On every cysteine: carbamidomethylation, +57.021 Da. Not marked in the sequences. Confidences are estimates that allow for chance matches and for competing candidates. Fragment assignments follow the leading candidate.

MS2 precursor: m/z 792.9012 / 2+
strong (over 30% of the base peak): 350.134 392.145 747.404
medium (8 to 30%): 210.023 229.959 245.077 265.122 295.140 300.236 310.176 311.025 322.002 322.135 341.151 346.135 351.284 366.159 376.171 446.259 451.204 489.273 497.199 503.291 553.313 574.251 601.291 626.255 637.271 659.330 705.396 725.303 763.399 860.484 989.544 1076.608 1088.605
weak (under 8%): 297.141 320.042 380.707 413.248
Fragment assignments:
* 446.259 = y4
* 503.291 = y5 +G
* 747.404 = y7 +PF
* 860.484 = y8 +I
* 989.544 = y9 +E
* 1088.605 = y10 +V
* 350.134 = b3 +SDF
* 497.199 = b4 +F
* 725.303 = b6 +VE
* 322.135 = a3
* 489.273 = int. FVEI
Shortlist:
  SDFFVEIPFGGIEK (almost certain)
Calculated monoisotopic mass: 1583.7872 Da
Precursor mass error: +0.4 ppm
Backbone bonds with an ion: 7 of 13
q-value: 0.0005
From protein: rRNA methyltransferase 1, mitochondrial (MRM1, P25270)
Position in protein: 370-383
Species: Saccharomyces cerevisiae
Order not fixed by the main ion series: S1-F3, P8-F9, G11-K14

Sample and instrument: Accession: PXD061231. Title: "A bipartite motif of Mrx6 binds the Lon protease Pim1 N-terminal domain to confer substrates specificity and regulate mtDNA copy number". In terms of species, the sample is from Saccharomyces cerevisiae. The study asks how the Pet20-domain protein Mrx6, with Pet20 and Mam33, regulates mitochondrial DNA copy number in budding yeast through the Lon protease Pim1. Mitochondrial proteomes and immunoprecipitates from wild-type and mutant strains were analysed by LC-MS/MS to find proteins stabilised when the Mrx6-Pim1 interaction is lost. Conditions of this sample: material: mitochondria. Cleaved with trypsin. Analysis was carried out on impact II. Fragment m/z values are singly charged equivalents where a charge could be assigned, and as recorded otherwise.